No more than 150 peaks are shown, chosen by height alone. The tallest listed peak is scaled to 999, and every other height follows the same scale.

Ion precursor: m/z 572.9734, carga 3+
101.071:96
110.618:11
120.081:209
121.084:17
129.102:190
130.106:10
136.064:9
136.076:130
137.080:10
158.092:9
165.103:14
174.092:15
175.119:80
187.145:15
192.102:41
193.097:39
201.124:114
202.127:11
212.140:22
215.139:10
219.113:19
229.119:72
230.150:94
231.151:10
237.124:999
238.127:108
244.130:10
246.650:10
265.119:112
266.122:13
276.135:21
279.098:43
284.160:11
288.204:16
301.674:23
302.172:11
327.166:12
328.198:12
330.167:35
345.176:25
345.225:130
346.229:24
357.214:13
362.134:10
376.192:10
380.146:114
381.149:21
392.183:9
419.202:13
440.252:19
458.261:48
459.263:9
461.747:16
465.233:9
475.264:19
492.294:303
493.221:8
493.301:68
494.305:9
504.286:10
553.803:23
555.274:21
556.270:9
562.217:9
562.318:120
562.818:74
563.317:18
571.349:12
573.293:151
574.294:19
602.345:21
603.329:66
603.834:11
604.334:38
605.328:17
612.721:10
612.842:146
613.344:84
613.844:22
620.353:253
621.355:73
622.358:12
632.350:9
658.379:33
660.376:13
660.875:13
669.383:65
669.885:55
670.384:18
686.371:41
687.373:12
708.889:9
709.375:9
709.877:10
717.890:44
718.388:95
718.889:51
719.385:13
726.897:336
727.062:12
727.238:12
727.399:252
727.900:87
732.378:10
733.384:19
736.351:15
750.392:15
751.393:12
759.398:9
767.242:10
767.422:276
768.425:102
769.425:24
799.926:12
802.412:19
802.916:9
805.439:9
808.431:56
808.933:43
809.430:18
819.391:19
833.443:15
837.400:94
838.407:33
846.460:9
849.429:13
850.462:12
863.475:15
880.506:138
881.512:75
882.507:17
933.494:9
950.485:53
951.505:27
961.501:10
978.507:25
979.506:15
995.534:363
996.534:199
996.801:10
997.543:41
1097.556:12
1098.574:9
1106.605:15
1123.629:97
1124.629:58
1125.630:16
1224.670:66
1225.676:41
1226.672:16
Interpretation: TYDLTKDIFQFGIR
Probability correct: 99%
Chemical formula: C80H121N19O23 | Calculated mass: 1715.8883 Da | Explained intensity: 86% | Bonds covered: 13 of 13 | Protein: Arginase (MMP1585, Q6LWW9) | Residues: 154-167 | Protein's organism: Methanococcus maripaludis
Annotation: 101.07 Imm-Q, 120.08 Imm-F, 121.08 Imm-F 13C, 136.08 Imm-Y, 137.08 Imm-Y 13C, 158.09 y1-17, 175.12 y1, 187.15 int. LT-28, 201.12 int. DL-28, 202.13 int. DL-28 13C, 212.14 int. TK-18, 215.14 int. LT, 229.12 int. DL, 230.15 int. TK, 231.15 int. TK 13C, 237.12 a2, 238.13 a2 13C, 244.13 int. KD, 246.65 y4^2, 265.12 b2, 266.12 b2 13C, 276.14 int. FQ, 279.10 int. YD, 288.20 y2, 327.17 int. TKD-18, 328.20 y3-17, 330.17 int. DLT, 345.18 int. TKD, 345.23 y3, 346.23 y3 13C, 357.21 int. KDI, 362.13 b3-18, 380.15 b3, 381.15 b3 13C, 392.18 int. YDL, 419.20 b7^2, 458.26 int. DLTK, 459.26 int. DLTK 13C, 475.26 y4-17, 492.29 y4, 493.30 y4 13C, 494.31 y4 13C2, 504.29 int. KDIF, 553.80 y9-17^2, 562.32 y9^2, 562.82 y9^2 13C, 563.32 y9^2 13C2, 603.33 y5-17, 604.33 y5-17 13C, 612.84 y10^2, 613.34 y10^2 13C, 613.84 y10^2 13C2, 620.35 y5, 621.36 y5 13C, 622.36 y5 13C2, 660.38 y11-18^2, 660.88 y11-17^2, 669.38 y11^2, 669.89 y11^2 13C, 670.38 y11^2 13C2, 717.89 y12-18^2, 718.39 y12-17^2, 718.89 y12-17^2 13C, 719.39 y12-17^2 13C2, 726.90 y12^2, 727.40 y12^2 13C, 727.90 y12^2 13C2, 750.39 y6-17, 751.39 y6-17 13C, 767.42 y6, 768.43 y6 13C, 769.43 y6 13C2, 808.43 y13^2, 808.93 y13^2 13C, 809.43 y13^2 13C2, 819.39 b7-18, 837.40 b7, 838.41 b7 13C, 863.48 y7-17, 880.51 y7, 881.51 y7 13C, 950.49 b8, 978.51 y8-17, 979.51 y8-17 13C, 995.53 y8, 996.53 y8 13C, 997.54 y8 13C2, 1097.56 b9, 1106.61 y9-17, 1123.63 y9, 1124.63 y9 13C, 1125.63 y9 13C2, 1224.67 y10, 1225.68 y10 13C, 1226.67 y10 13C2

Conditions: Organisms in this study: Nitratidesulfovibrio vulgaris str. Hildenborough and Methanococcus maripaludis S2. Recorded for this sample: treatment: monoculture; material: whole cells; medium: CCMA medium, anaerobic, 37 °C; time: stationary phase. The protease used was trypsin. Fragmentation was carried out by HCD, with Orbitrap Exploris 480 as the instrument.